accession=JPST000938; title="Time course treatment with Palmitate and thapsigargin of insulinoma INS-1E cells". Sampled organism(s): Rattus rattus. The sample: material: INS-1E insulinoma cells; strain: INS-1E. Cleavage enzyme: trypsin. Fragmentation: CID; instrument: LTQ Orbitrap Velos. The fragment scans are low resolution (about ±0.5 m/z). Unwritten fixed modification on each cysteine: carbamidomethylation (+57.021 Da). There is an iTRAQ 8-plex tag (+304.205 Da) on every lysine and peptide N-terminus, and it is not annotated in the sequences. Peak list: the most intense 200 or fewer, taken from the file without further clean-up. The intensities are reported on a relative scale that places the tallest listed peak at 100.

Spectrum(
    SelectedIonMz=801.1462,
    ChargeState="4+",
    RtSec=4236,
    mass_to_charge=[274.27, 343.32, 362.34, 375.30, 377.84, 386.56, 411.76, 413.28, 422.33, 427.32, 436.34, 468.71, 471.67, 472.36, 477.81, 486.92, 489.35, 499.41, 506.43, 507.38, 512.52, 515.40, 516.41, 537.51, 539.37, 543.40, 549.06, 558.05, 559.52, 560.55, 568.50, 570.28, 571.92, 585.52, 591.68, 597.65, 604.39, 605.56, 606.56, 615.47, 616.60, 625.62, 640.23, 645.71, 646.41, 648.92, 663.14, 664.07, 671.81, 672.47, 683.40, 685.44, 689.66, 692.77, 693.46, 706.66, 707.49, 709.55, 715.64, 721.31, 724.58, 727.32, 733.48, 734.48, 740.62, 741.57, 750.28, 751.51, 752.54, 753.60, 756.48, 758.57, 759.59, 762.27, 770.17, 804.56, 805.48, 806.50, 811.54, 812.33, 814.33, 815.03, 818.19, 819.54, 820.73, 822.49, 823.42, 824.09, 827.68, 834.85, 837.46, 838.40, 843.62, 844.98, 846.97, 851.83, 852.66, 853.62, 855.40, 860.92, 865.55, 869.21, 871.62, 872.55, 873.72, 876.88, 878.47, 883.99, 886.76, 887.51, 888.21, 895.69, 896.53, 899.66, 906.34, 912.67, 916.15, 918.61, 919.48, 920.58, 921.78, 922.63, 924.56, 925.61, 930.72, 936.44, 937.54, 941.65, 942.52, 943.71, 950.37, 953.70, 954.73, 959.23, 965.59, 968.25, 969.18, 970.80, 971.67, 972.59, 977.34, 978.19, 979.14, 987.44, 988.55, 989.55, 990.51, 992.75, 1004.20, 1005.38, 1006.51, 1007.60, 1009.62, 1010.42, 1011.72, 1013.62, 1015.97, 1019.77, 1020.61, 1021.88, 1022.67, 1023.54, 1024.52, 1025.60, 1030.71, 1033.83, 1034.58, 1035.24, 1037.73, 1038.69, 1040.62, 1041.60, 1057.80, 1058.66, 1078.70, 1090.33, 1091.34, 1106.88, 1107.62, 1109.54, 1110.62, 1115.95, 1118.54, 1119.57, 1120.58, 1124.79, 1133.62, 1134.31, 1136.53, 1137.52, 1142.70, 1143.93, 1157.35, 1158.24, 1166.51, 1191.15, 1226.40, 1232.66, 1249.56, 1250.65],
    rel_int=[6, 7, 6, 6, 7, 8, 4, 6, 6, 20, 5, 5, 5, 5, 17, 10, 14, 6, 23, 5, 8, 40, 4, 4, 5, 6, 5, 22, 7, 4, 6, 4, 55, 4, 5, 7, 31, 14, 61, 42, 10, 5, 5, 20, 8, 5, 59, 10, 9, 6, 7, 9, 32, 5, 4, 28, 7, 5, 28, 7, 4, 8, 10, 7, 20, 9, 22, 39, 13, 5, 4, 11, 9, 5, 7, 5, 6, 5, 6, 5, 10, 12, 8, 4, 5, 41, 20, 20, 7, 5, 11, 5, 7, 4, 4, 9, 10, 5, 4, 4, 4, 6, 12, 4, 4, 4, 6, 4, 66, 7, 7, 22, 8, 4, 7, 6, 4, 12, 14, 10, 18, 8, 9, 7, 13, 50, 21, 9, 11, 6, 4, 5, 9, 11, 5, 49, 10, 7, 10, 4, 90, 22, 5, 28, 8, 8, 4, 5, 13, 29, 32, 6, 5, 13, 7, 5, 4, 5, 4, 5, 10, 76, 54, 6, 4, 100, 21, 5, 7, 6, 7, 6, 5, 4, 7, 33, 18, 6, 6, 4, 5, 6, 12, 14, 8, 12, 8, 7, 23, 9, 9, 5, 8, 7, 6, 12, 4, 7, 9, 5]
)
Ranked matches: {"GHADSVTGLSLSSEGSYLLSNAM[+15.9949]DNTVR": 0.99}
Chemical formula: C126[13C]7H217N38[15N]O50S | Monoisotopic mass: 3200.5562 Da | Mass error: -0.2 ppm | Explained intensity: 44% | Observed mass: 3200.556 Da
What each peak is: b18++ (1033.83); b17++ (977.34); y9 (1023.54); y16++ or b16-H2O++ (886.76); b9++ (571.92); y9 isotope (1024.52); y8 (936.44); b17-H2O++ (968.25); b10++ (615.47); y7 (822.49); b8++ (515.40); y6 (751.51); b19++ (1090.33); y9-NH3 (1006.51); y5 (604.39); b12++ (715.64); y10 (1136.53); b16++ (895.69); y8 isotope (937.54); y7 isotope (823.42); y8-NH3 (919.48); y4 (489.35); y10-NH3 (1119.57); y5 isotope (605.56); y17++ (930.72); y6 isotope (752.54); b6 (871.62); b7++ (486.92); y8-NH3 isotope (920.58); b4 (685.44); y10 isotope (1137.52); b9 (1142.70); y11 (1249.56); y10-NH3 isotope (1120.58); b1 (362.34); y3 (375.30); b2 (499.41); y9-NH3 isotope (1007.60); y2 (274.27); y11 isotope (1250.65); b6 isotope (872.55)